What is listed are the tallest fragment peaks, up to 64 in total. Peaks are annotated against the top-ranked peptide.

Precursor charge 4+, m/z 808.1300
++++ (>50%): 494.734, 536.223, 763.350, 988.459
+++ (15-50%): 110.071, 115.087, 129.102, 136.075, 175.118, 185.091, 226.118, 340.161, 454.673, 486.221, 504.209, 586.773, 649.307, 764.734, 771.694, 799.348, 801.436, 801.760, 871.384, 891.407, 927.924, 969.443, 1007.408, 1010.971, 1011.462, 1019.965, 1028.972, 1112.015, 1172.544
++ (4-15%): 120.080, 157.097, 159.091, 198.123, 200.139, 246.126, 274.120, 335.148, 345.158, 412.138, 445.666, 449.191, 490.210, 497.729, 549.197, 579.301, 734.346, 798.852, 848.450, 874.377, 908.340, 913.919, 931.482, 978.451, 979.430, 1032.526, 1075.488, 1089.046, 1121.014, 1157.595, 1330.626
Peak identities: 494.734 y(8)²⁺; 536.223 y(4); 763.350 y(6); 988.459 y(8); 226.118 internal PQ; 1007.408 b(9); 1019.965 b(18)-H2O²⁺; 649.307 y(5); 454.673 b(8)²⁺; 1172.544 y(10); 969.443 b(17)-H2O²⁺; 486.221 y(8)-NH3²⁺; 175.118 y(1); 110.071 imm. H; 504.209 b(9)²⁺; 927.924 b(16)²⁺; 891.407 y(7); 340.161 internal PQN; 586.773 y(10)²⁺; 185.091 internal PS; 1112.015 b(20)-H2O²⁺; 1028.972 b(18)²⁺; 871.384 b(15)²⁺; 157.097 internal PS-CO; 445.666 b(8)-H2O²⁺; 1330.626 b(12); 549.197 b(4); 412.138 b(3); 1075.488 y(9); 335.148 y(2); 1121.014 b(20)²⁺; 978.451 b(17)²⁺; 198.123 internal PQ-CO; 908.340 b(8); 874.377 y(7)-NH3; 734.346 b(13)²⁺; 449.191 y(3)
Proposed peptides: {"NC[+57.0215]HHSGSQVPLIHC[+57.0215]NLTTPSPQNISNC[+57.0215]R selected as M+1": "probable"}
Bonds covered: 19 of 27; Residues the ladder does not order: N1-H3, S5-Q8, P10-I12, C14-N15

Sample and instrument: The sample comes from Homo sapiens. Conditions of this sample: material: urine; clinical group: healthy; extract: protein fraction (ultrafiltration retentate, digested); fraction: fraction 7-9; method: LC-MS/MS, Q Exactive. Note that fragmentation was by HCD.